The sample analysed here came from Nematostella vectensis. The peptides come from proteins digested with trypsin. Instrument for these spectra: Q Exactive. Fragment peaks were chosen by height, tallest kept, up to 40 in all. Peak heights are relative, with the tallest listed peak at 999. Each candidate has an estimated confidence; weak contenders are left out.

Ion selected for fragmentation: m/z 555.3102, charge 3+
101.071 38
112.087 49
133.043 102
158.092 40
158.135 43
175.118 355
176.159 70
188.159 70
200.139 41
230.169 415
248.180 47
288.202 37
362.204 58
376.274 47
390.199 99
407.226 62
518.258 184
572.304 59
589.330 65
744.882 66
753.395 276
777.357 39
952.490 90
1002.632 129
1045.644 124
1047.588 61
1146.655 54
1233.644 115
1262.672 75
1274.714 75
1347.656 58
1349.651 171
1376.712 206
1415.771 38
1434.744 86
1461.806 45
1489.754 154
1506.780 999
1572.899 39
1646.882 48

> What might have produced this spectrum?
(tmt)-C(cam)QVC(cam)QK(tmt)NIR
Probability correct: 99%

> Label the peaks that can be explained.
230.169 (cleaved tag), 175.118 (y1), 1376.712 (b7), 518.258 (b2), 133.043 (immonium C(cam)), 390.199 (b1), 1262.672 (b6), 1274.714 (y8), 589.330 (a3), 1047.588 (y6), 362.204 (a1), 1146.655 (y7), 112.087 (immonium R-NH3), 158.092 (y1-NH3), 777.357 (b4), 101.071 (immonium Q), 288.202 (y2)

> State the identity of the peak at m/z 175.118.
The ion at m/z 175.118 is y1, corresponding to the last residue (R), charge 1+.